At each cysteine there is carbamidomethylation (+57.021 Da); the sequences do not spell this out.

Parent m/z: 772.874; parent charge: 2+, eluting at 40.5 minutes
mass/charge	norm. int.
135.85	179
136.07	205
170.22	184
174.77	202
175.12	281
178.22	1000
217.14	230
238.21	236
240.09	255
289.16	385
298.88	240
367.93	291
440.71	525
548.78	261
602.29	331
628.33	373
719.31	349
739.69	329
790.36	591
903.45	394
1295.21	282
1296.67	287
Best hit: LMYAYISTPTDNR
Reliability: 0.90
Alternative assignments: nothing close
PTMs: none | Chemical formula: C68H105N17O22S | Intensity explained: 33% | Bond coverage: 5 of 12 | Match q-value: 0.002 | Observed mass: 1543.733 Da | Stretches of unproven order: L1-Y5, S7-T8, P9-D11
Fragment matches: 175.12 is y1; 289.16 is y2; 602.29 is y5; 790.36 is y7; 903.45 is y8; 217.14 is a2; 136.07 is imm(Y)

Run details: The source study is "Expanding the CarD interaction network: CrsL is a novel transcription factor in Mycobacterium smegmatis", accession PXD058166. Source species: Mycolicibacterium smegmatis. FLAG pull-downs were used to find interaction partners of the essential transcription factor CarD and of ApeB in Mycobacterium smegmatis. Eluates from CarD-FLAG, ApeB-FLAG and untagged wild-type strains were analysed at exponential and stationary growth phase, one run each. The sample was digested using trypsin. Run on Orbitrap Fusion Lumos, fragmented with HCD.